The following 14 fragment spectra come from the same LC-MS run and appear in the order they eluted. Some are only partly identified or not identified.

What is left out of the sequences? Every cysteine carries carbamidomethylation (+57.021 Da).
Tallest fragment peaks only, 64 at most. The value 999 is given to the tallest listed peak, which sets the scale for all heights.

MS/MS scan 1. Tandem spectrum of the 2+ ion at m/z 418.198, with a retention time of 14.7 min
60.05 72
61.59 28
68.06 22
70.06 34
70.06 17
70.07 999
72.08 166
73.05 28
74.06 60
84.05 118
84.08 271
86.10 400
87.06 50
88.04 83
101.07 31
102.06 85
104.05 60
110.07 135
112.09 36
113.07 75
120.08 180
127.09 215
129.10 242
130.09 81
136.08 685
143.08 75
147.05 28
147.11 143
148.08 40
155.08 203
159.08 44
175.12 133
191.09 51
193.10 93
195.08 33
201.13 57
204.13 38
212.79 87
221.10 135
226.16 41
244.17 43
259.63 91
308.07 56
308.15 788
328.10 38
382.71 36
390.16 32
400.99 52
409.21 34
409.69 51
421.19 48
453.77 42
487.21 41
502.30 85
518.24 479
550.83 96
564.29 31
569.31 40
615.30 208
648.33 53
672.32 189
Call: YGPPGCGK - 99%
Elemental formula: C36H54N10O11S | Calculated mass: 834.3694 Da | Residues whose order the peaks leave open: G5-C6
Assignments: 147.11: y1, 204.13: y2, 421.19: y4, 518.24: y5, 259.63: y5(2+), 615.30: y6, 308.15: y6(2+), 672.32: y7, 221.10: b2, 129.10: y1-18, 130.09: y1-17, 193.10: a2, 127.09: internal GP-28, 155.08: internal GP, 70.07: imm(P), 84.08: imm(K-17), 136.08: imm(Y)

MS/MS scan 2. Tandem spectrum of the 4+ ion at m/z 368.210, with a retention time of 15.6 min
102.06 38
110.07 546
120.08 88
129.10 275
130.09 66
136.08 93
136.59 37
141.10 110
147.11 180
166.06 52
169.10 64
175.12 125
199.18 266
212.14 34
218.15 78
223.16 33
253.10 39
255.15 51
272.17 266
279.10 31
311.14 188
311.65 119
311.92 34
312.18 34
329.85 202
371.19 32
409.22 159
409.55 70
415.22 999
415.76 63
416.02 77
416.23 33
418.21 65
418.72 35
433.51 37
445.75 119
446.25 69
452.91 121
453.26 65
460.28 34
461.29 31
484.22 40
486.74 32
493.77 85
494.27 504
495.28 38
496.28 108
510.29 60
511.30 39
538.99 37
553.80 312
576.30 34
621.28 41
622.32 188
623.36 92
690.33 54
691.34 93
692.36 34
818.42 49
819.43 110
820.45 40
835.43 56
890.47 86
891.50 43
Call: IIHDRPDITHPR - 99%
Elemental formula: C64H104N22O18 | Calculated mass: 1468.7899 Da | Residues whose order the peaks leave open: P6-D7
Assignments: 175.12: y1, 272.17: y2, 136.59: y2(2+), 409.22: y3, 510.29: y4, 623.36: y5, 312.18: y5(2+), 835.43: y7, 496.28: y8(2+), 553.80: y9(2+), 622.32: y10(2+), 415.22: y10(3+), 452.91: y11(3+), 818.42: y7-17, 199.18: a2, 484.22: internal DRPD, 110.07: imm(H)

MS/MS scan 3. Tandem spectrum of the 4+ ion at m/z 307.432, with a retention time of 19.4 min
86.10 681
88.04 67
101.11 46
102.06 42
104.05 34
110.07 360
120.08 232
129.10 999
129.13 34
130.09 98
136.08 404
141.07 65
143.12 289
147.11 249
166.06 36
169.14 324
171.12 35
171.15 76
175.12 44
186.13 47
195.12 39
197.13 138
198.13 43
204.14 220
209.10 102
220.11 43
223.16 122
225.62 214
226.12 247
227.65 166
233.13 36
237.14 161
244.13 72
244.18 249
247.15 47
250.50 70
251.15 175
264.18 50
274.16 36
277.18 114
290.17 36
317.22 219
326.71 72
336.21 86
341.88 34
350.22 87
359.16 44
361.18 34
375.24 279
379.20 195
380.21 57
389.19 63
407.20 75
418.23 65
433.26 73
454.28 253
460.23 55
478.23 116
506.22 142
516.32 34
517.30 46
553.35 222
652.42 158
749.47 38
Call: ADKYPVVHIGK - 99%
Elemental formula: C57H91N15O15 | Calculated mass: 1225.6819 Da | Residues whose order the peaks leave open: A1-Y4
Assignments: 147.11: y1, 204.14: y2, 317.22: y3, 454.28: y4, 227.65: y4(2+), 553.35: y5, 277.18: y5(2+), 652.42: y6, 326.71: y6(2+), 749.47: y7, 375.24: y7(2+), 250.50: y7(3+), 478.23: b4, 129.10: y1-18, 130.09: y1-17, 186.13: y2-18, 460.23: b4-18, 169.14: internal PV-28, 197.13: internal PV, 223.16: internal HI-28, 237.14: internal VH, 251.15: internal HI, 350.22: internal VHI, 433.26: internal PVVH, 86.10: imm(L/I), 88.04: imm(D), 101.11: imm(K), 110.07: imm(H), 136.08: imm(Y)

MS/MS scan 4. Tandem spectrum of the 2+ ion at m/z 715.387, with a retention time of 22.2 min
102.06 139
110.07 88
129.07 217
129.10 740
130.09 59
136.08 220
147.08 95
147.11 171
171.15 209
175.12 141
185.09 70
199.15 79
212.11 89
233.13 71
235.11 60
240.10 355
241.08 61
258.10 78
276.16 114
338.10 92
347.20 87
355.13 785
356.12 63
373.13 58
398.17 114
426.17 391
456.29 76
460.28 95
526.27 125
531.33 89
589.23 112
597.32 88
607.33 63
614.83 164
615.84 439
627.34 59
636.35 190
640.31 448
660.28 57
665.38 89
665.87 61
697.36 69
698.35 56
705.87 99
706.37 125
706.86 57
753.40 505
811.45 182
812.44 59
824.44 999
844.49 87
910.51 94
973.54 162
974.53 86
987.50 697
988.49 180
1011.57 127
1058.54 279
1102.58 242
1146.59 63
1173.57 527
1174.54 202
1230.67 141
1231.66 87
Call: GTPYTVTLHGEVR - 75% or none of these - 25%
Assignments: 175.12: y1, 597.32: y5, 811.45: y7, 910.51: y8, 1011.57: y9, 636.35: y11(2+), 347.20: y6-17(2+), 627.34: y11-18(2+), 706.37: prec-18(2+), 706.86: prec-17(2+), 102.06: imm(E), 110.07: imm(H), 136.08: imm(Y)

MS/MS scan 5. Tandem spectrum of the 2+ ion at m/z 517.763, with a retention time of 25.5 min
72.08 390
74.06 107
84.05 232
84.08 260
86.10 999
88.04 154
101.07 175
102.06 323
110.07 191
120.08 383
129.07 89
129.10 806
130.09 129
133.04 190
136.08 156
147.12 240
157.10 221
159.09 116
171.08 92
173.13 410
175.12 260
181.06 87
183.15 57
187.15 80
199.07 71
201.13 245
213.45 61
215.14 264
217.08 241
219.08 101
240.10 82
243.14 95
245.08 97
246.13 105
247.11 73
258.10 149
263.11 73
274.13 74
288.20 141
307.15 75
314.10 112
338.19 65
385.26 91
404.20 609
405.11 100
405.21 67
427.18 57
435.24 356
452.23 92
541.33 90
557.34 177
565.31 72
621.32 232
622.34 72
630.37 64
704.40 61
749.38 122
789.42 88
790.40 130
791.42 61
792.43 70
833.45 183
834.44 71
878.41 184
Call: GVEQWPYR - 99%
Elemental formula: C48H67N13O13 | Calculated mass: 1033.4981 Da | Residues whose order the peaks leave open: G1-V2
Assignments: 175.12: y1, 338.19: y2, 435.24: y3, 621.32: y4, 749.38: y5, 878.41: y6, 157.10: b2, 129.10: a2, 72.08: imm(V), 84.05: imm(E-18), 101.07: imm(Q), 102.06: imm(E), 136.08: imm(Y), 159.09: imm(W)

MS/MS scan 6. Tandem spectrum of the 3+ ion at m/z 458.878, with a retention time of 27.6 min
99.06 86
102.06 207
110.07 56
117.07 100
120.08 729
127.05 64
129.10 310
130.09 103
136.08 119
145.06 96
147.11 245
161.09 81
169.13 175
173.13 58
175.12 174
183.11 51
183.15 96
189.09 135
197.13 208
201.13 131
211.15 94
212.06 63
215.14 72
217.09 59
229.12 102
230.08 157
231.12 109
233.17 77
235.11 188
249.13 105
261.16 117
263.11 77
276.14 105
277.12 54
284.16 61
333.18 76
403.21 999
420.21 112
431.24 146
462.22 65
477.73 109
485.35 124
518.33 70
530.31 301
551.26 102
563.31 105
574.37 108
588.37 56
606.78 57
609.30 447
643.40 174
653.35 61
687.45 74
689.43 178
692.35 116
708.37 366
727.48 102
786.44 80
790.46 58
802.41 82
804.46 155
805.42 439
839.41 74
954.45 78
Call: GSEFDFEEMKR - 95%
Elemental formula: C59H87N15O21S | Calculated mass: 1373.5922 Da | Residues whose order the peaks leave open: G1-S2, E8-K10
Assignments: 175.12: y1, 563.31: y4, 692.35: y5, 839.41: y6, 420.21: y6(2+), 954.45: y7, 477.73: y7(2+), 551.26: y8(2+), 145.06: b2, 606.78: y9-18(2+), 127.05: b2-18, 117.07: a2, 102.06: imm(E), 120.08: imm(F)

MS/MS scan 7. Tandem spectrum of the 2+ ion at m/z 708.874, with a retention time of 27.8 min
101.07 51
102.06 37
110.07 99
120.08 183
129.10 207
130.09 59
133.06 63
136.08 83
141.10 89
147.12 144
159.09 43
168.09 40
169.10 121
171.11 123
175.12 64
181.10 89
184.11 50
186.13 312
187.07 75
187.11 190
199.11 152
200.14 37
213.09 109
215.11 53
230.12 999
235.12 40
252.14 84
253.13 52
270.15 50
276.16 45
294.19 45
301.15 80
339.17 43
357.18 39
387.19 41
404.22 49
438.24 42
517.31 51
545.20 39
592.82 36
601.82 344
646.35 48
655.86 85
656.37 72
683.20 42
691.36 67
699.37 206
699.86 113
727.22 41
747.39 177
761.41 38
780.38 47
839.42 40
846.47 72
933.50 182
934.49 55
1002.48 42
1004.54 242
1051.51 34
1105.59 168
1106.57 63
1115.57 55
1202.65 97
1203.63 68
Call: DVPTASVTEIQEK - 99%
Elemental formula: C60H101N15O24 | Calculated mass: 1415.7144 Da | Residues whose order the peaks leave open: D1-V2
Assignments: 147.12: y1, 276.16: y2, 404.22: y3, 517.31: y4, 646.35: y5, 747.39: y6, 846.47: y7, 933.50: y8, 1004.54: y9, 1105.59: y10, 1202.65: y11, 601.82: y11(2+), 215.11: b2, 129.10: y1-18, 130.09: y1-17, 387.19: y3-17, 592.82: y11-18(2+), 187.11: a2, 699.86: prec-18(2+), 252.14: internal PTA-18, 270.15: internal PTA, 357.18: internal PTAS, 101.07: imm(Q), 102.06: imm(E)

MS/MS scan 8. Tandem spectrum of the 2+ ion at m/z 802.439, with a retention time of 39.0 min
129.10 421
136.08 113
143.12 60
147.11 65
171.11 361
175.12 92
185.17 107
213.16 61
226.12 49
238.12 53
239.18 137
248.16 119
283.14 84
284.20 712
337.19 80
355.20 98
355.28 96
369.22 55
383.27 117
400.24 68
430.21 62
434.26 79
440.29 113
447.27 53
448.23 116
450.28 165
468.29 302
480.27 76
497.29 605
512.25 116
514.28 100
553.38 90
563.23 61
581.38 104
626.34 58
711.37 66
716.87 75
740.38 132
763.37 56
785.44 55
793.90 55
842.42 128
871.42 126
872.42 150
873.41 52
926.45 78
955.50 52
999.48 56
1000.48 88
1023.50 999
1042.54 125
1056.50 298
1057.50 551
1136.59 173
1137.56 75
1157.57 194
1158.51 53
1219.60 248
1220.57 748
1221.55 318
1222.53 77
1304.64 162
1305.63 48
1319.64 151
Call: IPASVLPGPEEPGGQR - 85% or none of these - 15%
Elemental formula: C70H114N20O23 | Calculated mass: 1602.8366 Da | Residues whose order the peaks leave open: I1-S4, G8-E11, P12-Q15
Assignments: 175.12: y1, 514.28: y5, 926.45: y9, 1023.50: y10, 512.25: y10(2+), 1136.59: y11, 369.22: b4, 468.29: b5, 581.38: b6, 450.28: b5-18, 440.29: a5, 355.20: internal PASV

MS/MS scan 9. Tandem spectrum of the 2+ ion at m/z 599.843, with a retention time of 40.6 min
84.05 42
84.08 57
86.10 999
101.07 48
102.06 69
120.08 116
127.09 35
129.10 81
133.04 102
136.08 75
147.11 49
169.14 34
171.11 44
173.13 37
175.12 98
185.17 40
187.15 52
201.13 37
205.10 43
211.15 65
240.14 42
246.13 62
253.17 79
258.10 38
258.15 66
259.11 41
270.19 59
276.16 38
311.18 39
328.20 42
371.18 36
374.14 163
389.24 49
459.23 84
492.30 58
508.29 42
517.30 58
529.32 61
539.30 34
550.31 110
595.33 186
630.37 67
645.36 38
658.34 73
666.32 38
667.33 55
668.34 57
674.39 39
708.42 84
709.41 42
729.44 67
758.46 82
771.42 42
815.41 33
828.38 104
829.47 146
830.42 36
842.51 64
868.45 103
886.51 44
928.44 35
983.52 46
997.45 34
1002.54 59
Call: VPCLVTPVTGR - 85% or none of these - 15%
Elemental formula: C52H91N15O15S | Calculated mass: 1197.6540 Da | Residues whose order the peaks leave open: P7-G10
Assignments: 175.12: y1, 529.32: y5, 630.37: y6, 729.44: y7, 842.51: y8, 1002.54: y9, 550.31: y10(2+), 169.14: a2, 240.14: internal VTG-18, 258.15: internal VTG, 371.18: internal PCL, 86.10: imm(L/I), 133.04: imm(C(cam))

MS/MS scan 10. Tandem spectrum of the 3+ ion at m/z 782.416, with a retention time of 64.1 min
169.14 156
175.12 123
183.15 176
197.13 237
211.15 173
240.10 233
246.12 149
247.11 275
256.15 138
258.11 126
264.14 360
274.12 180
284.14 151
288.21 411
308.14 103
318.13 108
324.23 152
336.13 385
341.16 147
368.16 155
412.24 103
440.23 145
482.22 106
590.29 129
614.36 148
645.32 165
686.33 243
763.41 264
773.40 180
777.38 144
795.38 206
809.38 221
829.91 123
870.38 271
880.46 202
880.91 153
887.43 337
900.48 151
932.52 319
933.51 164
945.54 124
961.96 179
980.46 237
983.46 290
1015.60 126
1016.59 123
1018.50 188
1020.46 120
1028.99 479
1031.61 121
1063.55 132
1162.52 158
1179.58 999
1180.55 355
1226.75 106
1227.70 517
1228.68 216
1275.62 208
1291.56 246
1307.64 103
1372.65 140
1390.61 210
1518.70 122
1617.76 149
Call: VPILYTASQACLQHPDVAAYK - 55% or none of these - 45%
Assignments: 763.41: y7, 1372.65: y12, 829.91: y15(2+), 961.96: y17(2+), 197.13: b2, 1018.50: b19(2+), 169.14: a2

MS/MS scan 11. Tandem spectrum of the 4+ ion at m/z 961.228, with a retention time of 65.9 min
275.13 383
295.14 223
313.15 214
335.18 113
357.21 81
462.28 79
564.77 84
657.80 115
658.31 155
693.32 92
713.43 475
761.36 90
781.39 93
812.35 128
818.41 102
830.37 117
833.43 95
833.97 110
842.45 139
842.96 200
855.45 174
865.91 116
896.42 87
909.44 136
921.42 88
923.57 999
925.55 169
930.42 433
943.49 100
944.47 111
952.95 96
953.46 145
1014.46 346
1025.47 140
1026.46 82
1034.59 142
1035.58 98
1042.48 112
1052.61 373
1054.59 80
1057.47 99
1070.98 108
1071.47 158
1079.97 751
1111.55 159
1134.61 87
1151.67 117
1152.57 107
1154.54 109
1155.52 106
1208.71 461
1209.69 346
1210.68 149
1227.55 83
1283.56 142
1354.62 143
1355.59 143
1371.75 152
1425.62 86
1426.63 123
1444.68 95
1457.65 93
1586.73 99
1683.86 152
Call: HHPSNKEEEGLAN(+0.98)GSAAEPAMPNTYGVEPLPQEVLK - 65% or HHPSN(+0.98)KEEEGLANGSAAEPAMPNTYGVEPLPQEVLK - 10% or none of these - 25%
These differ only in where the modification sits.
Assignments, taking the likeliest candidate: 713.43: y6, 357.21: y6(2+), 923.57: y8, 462.28: y8(2+), 1052.61: y9, 1151.67: y10, 1208.71: y11, 1371.75: y12, 842.45: y15(2+), 943.49: y17(2+), 275.13: b2, 830.37: b16(2+), 930.42: b18(2+), 1014.46: b20(2+), 1079.97: b21(2+), 1034.59: y9-18, 1035.58: y9-17, 1426.63: b13-18, 921.42: b18-18(2+), 1070.98: b21-18(2+), 1071.47: b21-17(2+), 1227.55: b24-17(2+), 295.14: internal PNT-18, 313.15: internal PNT, 842.96: y15(2+) 13C

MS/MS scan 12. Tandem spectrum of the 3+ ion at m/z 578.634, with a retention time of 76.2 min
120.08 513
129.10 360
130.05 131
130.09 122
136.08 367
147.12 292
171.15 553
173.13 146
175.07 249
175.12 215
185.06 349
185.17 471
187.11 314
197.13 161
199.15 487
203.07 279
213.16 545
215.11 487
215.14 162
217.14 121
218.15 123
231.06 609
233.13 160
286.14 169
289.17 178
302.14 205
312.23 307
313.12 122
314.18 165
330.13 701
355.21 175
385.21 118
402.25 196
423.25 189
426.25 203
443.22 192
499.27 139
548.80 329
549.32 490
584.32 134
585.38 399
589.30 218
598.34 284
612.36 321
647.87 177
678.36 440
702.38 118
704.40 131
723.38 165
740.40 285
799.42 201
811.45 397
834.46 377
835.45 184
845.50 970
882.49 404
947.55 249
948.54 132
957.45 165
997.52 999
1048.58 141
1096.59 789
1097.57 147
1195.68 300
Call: DSQAFHTIGVEFLNR - 99%
Elemental formula: C77H116N22O24 | Calculated mass: 1732.8533 Da | Residues whose order the peaks leave open: D1-S2, A4-H6, T7-I8
Assignments: 175.12: y1, 289.17: y2, 402.25: y3, 549.32: y4, 678.36: y5, 834.46: y7, 1048.58: y9, 702.38: y12(2+), 203.07: b2, 957.45: b9, 584.32: y10-18(2+), 185.06: b2-18, 313.12: b3-18, 175.07: a2, 286.14: internal GVE, 120.08: imm(F)

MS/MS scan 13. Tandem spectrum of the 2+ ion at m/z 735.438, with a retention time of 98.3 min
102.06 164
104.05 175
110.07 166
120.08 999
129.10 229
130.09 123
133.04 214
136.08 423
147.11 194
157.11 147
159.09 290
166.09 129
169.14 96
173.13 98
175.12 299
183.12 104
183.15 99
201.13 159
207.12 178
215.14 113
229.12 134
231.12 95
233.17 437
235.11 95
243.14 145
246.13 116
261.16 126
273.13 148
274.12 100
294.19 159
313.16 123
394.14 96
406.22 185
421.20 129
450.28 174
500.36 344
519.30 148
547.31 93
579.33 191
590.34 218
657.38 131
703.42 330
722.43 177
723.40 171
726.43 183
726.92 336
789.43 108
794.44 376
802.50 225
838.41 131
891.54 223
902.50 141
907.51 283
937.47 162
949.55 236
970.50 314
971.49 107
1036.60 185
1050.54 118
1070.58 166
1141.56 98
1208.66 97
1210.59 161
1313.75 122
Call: RPPLDIYDVLIR - 45% or none of these - 55%
Assignments: 175.12: y1, 500.36: y4, 891.54: y7, 1313.75: y11, 657.38: y11(2+), 579.33: b5, 970.50: b8, 157.11: y1-18, 726.43: prec-18(2+), 726.92: prec-17(2+), 136.08: imm(Y)

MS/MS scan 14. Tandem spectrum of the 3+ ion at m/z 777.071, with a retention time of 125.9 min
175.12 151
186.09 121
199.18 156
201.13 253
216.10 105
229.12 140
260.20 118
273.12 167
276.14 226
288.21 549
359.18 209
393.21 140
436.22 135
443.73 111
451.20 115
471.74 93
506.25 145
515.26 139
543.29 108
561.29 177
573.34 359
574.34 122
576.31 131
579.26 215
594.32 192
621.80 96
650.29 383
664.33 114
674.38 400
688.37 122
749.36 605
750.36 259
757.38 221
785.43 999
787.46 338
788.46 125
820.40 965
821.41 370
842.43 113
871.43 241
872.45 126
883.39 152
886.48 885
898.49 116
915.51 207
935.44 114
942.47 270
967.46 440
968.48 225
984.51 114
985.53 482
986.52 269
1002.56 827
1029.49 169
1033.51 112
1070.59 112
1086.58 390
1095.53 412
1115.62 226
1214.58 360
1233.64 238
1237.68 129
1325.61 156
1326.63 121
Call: (+43.01)-AEAHQAVAFQFTVTPDGIDLR - 30% or none of these - 70%
Assignments: 175.12: y1, 288.21: y2, 573.34: y5, 688.37: y6, 785.43: y7, 393.21: y7(2+), 886.48: y8, 443.73: y8(2+), 985.53: y9, 1086.58: y10, 1233.64: y11, 750.36: b7, 968.48: b9, 821.41: b15(2+), 1326.63: b12-18, 216.10: a2

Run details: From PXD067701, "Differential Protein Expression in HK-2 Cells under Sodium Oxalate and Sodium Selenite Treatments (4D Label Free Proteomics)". The sample analysed here came from Homo sapiens. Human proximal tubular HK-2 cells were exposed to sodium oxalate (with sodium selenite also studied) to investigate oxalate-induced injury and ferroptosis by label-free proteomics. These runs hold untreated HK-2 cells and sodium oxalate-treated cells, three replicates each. The sample: strain: HK-2; material: cells; treatment: sodium oxalate. Protein digestion was performed with trypsin. Mass spectrometer: Q Exactive. Fragmentation method: HCD.